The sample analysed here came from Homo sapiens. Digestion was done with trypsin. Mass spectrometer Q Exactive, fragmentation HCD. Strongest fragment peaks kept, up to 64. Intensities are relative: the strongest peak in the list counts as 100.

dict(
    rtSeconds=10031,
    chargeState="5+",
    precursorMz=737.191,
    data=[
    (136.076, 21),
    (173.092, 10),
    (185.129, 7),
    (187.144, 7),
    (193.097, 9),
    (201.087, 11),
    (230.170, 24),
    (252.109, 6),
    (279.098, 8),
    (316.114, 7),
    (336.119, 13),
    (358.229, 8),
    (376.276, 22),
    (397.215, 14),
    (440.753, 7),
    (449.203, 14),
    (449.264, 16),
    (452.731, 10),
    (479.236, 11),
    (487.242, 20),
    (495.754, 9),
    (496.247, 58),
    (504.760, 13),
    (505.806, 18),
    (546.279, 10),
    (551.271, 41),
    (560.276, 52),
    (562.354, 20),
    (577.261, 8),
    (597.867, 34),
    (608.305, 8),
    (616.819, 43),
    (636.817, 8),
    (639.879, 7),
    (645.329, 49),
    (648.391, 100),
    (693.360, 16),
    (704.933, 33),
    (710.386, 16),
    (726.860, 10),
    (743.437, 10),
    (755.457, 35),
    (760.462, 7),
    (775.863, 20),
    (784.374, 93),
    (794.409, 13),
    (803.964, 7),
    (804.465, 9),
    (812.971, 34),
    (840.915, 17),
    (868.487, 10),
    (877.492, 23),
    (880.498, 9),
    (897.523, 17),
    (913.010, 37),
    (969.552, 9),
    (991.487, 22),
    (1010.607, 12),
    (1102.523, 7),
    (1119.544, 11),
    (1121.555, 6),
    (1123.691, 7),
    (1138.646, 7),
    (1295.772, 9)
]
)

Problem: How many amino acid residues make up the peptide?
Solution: It has 28 residues.

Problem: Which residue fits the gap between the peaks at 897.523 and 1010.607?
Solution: The step is 113.084; leucine or isoleucine (L/I) has residue mass 113.084 and matches it.

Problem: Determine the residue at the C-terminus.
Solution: K, that is, lysine.

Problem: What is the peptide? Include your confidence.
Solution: (tmt)-QFGMM(ox)QSQIGYDILAEDTITALLHNNRK(tmt) (0.95)

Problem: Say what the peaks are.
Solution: [(136.076, "imm Y"), (173.092, "internal TA"), (185.129, "internal LA"), (201.087, "internal AE"), (230.170, "whole tag"), (252.109, "internal HN"), (279.098, "internal YD"), (316.114, "internal AED"), (336.119, "internal GYD"), (358.229, "b1"), (376.276, "y1"), (440.753, "y5-NH3++"), (449.203, "internal IGYD"), (449.264, "y5++"), (479.236, "internal LHNN"), (505.806, "y6++"), (562.354, "y7++"), (597.867, "y8++"), (639.879, "y9-NH3++"), (648.391, "y9++"), (693.360, "b4"), (704.933, "y10++"), (743.437, "y4-NH3"), (755.457, "y11++"), (760.462, "y4"), (803.964, "y12-H2O++"), (804.465, "y12-H2O++ isotope"), (812.971, "y12++"), (868.487, "y13-H2O++"), (877.492, "y13++"), (880.498, "y5-NH3"), (897.523, "y5"), (913.010, "y14++"), (969.552, "y15++"), (991.487, "b7-CH4SO"), (1010.607, "y6"), (1119.544, "b8-CH4SO"), (1123.691, "y7"), (1295.772, "y9")]

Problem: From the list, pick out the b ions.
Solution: b1 and b4.

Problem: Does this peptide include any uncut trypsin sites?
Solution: 1 found, after R27.

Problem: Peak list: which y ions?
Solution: y1, y4, y5, y6, y7, y8, y9, y10, y11, y12, y13, y14 and y15.